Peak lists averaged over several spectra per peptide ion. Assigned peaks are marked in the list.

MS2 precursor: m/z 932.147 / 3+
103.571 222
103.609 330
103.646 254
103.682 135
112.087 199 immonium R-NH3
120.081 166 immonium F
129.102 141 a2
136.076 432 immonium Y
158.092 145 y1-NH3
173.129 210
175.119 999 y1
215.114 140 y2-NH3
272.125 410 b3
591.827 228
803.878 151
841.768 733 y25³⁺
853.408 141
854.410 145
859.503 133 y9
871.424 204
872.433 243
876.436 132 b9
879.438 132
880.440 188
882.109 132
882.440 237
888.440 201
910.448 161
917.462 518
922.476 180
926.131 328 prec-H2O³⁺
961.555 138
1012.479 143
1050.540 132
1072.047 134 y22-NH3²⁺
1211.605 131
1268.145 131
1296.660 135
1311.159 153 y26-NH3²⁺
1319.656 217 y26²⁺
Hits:
1. VGDYTVAIGNPFGLGE(co2)TVTSGIVSALGR: about even, 60%

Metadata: Sample species: Escherichia coli. Fragmentation = HCD.